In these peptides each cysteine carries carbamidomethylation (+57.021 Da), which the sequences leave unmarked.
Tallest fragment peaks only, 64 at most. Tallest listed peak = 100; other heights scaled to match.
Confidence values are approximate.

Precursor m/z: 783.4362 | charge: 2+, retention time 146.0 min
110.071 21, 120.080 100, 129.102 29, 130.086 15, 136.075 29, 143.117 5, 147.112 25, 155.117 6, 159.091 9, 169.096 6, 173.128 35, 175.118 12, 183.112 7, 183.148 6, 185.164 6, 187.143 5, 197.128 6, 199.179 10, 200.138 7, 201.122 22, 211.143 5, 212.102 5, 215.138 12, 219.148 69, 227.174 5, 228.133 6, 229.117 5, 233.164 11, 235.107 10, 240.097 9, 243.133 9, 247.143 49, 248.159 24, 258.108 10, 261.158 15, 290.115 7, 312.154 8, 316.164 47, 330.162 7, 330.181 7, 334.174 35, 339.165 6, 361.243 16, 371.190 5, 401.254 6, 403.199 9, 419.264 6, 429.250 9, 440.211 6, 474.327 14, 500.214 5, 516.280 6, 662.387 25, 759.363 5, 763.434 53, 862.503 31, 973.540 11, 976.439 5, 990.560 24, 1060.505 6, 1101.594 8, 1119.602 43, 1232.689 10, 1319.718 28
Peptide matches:
#1 VFSIEQVTGMLLTK, probability 0.99
Molecular formula: C71H120N16O21S; Explained intensity: 81%; From protein: Heat shock protein 4a (HSPA4, A0A671TS18); Protein's organism: Sparus aurata; Residues whose order the peaks leave open: V1-F2, G9-M10
Assigned peaks: 147.112 (y1); 248.159 (y2); 361.243 (y3); 474.327 (y4); 662.387 (y6); 763.434 (y7); 862.503 (y8); 990.560 (y9); 1119.602 (y10); 1232.689 (y11); 1319.718 (y12); 247.143 (b2); 334.174 (b3); 129.102 (y1-H2O); 130.086 (y1-NH3); 973.540 (y9-NH3); 1101.594 (y10-H2O); 316.164 (b3-H2O); 429.250 (b4-H2O); 219.148 (a2); 173.128 (int. SI-CO); 183.112 (int. SI-H2O); 187.143 (int. LT-CO); 197.128 (int. LT-H2O); 199.179 (int. LL-CO); 200.138 (int. QV-CO); 201.122 (int. SI); 215.138 (int. LT); 227.174 (int. LL); 228.133 (int. QV); 235.107 (int. FS); 240.097 (int. EQ-H2O); 243.133 (int. IE); 258.108 (int. EQ); 290.115 (int. TGM); 312.154 (int. SIE-H2O); 330.162 (int. SIE); 371.190 (int. IEQ); 403.199 (int. TGML); 120.080 (imm(F))

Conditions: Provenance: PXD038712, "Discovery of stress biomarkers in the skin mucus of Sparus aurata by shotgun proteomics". This one is from Sparus aurata. The sample was digested using trypsin. Tandem mass spectra were obtained on Q Exactive.